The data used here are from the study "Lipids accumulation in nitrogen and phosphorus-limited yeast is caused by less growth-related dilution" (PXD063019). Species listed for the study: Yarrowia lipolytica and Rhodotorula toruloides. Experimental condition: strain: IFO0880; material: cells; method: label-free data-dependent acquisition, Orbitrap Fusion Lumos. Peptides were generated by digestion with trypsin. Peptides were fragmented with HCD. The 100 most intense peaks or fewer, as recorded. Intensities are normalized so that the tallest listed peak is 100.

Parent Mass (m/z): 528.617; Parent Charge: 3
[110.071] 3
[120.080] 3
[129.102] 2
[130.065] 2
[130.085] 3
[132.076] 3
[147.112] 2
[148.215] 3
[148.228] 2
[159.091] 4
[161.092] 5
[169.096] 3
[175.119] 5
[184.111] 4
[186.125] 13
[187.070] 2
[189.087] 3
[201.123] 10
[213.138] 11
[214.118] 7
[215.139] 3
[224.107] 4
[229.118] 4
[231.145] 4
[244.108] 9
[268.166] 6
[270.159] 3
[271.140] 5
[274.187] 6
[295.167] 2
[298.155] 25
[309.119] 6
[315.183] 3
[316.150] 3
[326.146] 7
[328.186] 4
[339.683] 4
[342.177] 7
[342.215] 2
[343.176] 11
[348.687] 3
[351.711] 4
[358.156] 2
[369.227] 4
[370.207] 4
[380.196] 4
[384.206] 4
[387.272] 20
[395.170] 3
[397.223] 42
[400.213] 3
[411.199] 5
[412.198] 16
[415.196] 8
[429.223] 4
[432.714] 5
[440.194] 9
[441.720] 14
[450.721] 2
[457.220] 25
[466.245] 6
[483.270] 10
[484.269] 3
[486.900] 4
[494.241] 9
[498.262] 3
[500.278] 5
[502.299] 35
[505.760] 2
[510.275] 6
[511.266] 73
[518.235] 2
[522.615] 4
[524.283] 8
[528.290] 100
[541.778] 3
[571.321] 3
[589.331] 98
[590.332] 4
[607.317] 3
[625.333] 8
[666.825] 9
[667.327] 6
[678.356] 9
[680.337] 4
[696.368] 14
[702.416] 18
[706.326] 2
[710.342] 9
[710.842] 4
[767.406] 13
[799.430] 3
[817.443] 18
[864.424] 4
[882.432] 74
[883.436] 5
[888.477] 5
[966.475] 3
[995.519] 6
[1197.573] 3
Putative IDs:
* TTAHLTAADLSDLVR - 99%
Modified residues: none
Elemental formula: C67H114N20O24
Explained intensity: 45%
Backbone bonds with an ion: 11 of 14
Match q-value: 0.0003
Protein: Proline dehydrogenase (FGENESH: predicted gene_6.107, A0A0K3CC79)
Position in protein: 114-128
Peaks accounted for:
ion	m/z
imm H	110.071
y1	175.119
internal-AD	187.070
internal-LS	201.123
internal-LT	215.139
internal-DL	229.118
y2	274.187
y5(2+)	295.167
internal-DLS	316.150
internal-DLV	328.186
b7-H2O(2+)	339.683
b7(2+)	348.687
y6(2+)	351.711
b8(2+)	384.206
y3	387.272
b4	411.199
b9-H2O(2+)	432.714
b9(2+)	441.720
b10(2+)	498.262
y4	502.299
p-H2O(3+)	522.615
b5	524.283
b11(2+)	541.778
y5-H2O	571.321
y5	589.331
y5+i	590.332
b6-H2O	607.317
b6	625.333
b7-H2O	678.356
b7	696.368
y6	702.416
b8	767.406
y7-H2O	799.430
y7	817.443
b9-H2O	864.424
b9	882.432
b9+i	883.436
y8	888.477
b10	995.519
b12	1197.573